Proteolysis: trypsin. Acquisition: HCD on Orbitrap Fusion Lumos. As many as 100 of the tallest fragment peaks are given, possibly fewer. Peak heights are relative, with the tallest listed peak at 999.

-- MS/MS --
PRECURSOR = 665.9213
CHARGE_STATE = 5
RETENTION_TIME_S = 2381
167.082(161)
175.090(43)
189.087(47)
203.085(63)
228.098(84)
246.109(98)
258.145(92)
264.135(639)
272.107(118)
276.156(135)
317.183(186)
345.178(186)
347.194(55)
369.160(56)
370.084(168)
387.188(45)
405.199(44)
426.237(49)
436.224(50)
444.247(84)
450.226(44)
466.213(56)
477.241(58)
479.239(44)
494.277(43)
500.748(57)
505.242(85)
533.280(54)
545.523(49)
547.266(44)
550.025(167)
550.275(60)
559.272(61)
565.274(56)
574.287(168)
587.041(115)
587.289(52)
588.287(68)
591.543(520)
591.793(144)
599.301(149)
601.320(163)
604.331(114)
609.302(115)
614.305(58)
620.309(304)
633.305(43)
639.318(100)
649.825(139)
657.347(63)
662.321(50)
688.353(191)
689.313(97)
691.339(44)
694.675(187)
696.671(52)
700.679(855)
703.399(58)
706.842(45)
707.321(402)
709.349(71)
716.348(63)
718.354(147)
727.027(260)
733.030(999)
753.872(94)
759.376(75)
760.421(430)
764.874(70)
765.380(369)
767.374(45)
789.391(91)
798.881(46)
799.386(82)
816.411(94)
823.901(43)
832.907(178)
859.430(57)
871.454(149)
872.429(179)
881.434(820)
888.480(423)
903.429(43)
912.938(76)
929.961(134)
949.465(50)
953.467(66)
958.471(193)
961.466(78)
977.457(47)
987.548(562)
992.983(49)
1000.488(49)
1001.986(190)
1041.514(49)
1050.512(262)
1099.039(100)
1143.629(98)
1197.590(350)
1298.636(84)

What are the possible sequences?
PDDSTVKMASPPPSGPPSAAHTPFHQSPVEEK
P(correct): 98%

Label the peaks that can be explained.
- y2+ +EK, 276.156
- y3+ +E, 405.199
- y5+ +PV, 601.320
- y6+ +S, 688.353
- y7+ +Q, 816.411
- y8+ +H, 953.467
- y8++, 477.241
- y10+ +PF, 1197.590
- y10++, 599.301
- y11+ +T, 1298.636
- y11++, 649.825
- y12++ +H, 718.354
- y12+++, 479.239
- y13++ +A, 753.872
- y14++ +A, 789.391
- y15++ +S, 832.907
- y16++ +P, 881.434
- y17++ +P, 929.961
- y17+++, 620.309
- y18++ +G, 958.471
- y18+++, 639.318
- y19++ +S, 1001.986
- y20++ +P, 1050.512
- y20+++, 700.679
- y21++ +P, 1099.039
- y21+++, 733.030
- y22+++ +P, 765.380
- b13++, 662.321
- y2-H2O+, 258.145
- y3-H2O+, 387.188
- y7-NH3+, 799.386
- y12-H2O++, 709.349
- y15-H2O++, 823.901
- y16-H2O++, 872.429
- y18-H2O++, 949.465
- y19-H2O++, 992.983
- y20-H2O++, 1041.514
- MA-CO internal, 175.090
- ST internal, 189.087
- MA internal, 203.085
- PSAAHT internal, 565.274

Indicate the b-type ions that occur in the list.
b13.

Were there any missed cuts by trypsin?
Missed cleavage count: 1; located after K7.

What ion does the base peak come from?
The peak at m/z 733.030 belongs to y21+++, i.e. the last 21 residues (PPSGPPSAAHTPFHQSPVEEK), charge 3+.